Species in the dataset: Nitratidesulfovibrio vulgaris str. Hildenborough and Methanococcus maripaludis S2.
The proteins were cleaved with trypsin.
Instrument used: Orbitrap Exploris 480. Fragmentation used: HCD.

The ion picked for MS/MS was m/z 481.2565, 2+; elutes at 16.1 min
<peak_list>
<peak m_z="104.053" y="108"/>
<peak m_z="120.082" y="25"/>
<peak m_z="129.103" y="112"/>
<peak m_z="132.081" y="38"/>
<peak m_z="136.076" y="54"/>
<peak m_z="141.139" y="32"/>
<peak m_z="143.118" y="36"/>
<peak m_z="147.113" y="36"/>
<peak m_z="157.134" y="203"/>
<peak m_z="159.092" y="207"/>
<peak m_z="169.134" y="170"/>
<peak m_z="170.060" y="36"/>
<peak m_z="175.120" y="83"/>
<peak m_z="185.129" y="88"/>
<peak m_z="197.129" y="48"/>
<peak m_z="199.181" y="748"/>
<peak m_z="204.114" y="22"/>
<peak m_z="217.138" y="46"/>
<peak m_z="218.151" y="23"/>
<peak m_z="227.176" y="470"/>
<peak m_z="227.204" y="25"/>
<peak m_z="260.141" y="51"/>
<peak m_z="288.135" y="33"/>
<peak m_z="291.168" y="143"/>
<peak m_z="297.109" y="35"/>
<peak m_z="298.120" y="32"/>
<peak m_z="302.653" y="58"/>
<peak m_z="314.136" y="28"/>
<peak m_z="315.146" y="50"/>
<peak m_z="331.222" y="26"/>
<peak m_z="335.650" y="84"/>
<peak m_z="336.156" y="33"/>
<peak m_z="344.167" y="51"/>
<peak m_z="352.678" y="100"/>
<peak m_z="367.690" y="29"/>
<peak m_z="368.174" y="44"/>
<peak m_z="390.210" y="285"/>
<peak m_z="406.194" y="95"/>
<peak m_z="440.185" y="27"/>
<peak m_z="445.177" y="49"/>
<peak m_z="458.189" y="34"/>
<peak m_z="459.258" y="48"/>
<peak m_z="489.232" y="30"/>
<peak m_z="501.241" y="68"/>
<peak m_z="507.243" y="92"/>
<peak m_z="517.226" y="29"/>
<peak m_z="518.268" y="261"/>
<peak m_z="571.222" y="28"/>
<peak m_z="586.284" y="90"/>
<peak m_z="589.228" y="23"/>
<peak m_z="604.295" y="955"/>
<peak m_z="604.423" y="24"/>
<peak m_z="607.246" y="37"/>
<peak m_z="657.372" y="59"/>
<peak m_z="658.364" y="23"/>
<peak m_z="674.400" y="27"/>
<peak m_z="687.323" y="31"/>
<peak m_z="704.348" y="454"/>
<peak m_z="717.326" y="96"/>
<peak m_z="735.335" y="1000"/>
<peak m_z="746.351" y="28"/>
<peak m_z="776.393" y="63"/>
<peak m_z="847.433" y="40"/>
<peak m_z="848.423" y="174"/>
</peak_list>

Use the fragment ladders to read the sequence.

Given a precursor m/z of 481.2565 and a charge of 2+, the neutral mass equals 960.498 Da.

In the y series, reading runs from the C-terminus and begins at water plus a proton (19.018):
y1 147.113: +128.095 = K
y3 291.168: +144.055 = possibly G + S (order not shown)
y4 406.194: +115.026 = D
y5 507.243: +101.049 = T
y6 604.295: +97.052 = P
y7 735.335: +131.040 = M
y8 848.423: +113.088 = L/I
From: last y ion; to: whole peptide (MH+); difference: 113.08 = L/I

From these steps alone: LLMPTD<144.055>K. L stands for leucine or isoleucine, which have the same mass.

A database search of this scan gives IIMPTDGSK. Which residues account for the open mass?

GS weighs 144.053, for the gap of 144.055.
Calculated mass 960.495 Da; observed 960.498 Da.

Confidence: confident, 99%
Fragment ions:
104.053 → imm. M
129.103 → y1-H2O
147.113 → y1
199.181 → a2
227.176 → b2
291.168 → y3
302.653 → y6²⁺
314.136 → int(PTD)
368.174 → y7²⁺
406.194 → y4
445.177 → int(MPTD)
458.189 → int(PTDGS)
489.232 → y5-H2O
507.243 → y5
586.284 → y6-H2O
604.295 → y6
717.326 → y7-H2O
735.335 → y7
848.423 → y8